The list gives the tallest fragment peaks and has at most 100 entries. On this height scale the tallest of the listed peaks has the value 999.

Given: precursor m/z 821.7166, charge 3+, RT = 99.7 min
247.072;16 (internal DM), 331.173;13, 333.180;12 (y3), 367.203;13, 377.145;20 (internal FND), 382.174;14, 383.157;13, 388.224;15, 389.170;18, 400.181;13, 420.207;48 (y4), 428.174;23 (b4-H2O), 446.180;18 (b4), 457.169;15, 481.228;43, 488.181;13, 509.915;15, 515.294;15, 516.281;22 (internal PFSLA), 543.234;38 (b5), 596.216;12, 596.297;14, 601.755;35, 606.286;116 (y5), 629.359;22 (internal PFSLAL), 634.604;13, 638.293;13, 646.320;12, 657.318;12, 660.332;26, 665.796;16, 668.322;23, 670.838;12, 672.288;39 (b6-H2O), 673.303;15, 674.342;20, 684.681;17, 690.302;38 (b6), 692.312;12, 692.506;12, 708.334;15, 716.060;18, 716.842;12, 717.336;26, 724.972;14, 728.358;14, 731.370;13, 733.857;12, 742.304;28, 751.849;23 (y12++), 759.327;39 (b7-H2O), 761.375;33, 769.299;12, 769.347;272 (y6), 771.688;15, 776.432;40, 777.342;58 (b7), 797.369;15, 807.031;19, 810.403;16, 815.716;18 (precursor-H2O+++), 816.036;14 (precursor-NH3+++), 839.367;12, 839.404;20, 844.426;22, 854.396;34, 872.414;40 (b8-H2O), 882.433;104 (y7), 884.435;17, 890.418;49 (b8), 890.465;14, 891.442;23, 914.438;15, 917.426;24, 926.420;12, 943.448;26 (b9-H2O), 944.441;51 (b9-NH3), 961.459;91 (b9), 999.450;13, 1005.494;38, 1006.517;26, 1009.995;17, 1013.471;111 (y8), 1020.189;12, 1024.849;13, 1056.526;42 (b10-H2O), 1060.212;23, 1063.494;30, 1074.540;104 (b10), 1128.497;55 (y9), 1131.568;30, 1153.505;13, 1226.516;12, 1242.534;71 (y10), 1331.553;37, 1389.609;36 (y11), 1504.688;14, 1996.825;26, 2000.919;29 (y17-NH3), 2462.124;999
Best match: ETTNPFSLALFNDMLYWSDAK (very strong, 99%)
Modifications: none
Matched intensity: 42%
Protein: Very low-density lipoprotein receptor-like (lrp13, A0A8C9ZWA4)
Observed mass: 2462.128 Da
Order not fixed by the main ion series: E1-N4, D19-K21

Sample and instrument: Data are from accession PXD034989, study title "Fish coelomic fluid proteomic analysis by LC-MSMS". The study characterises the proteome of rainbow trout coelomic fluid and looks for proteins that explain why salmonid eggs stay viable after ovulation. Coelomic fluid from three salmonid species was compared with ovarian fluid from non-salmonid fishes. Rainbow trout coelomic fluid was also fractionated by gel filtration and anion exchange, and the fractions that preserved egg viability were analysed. Enzyme used for proteolysis: trypsin. Instrument of acquisition: timsTOF Pro.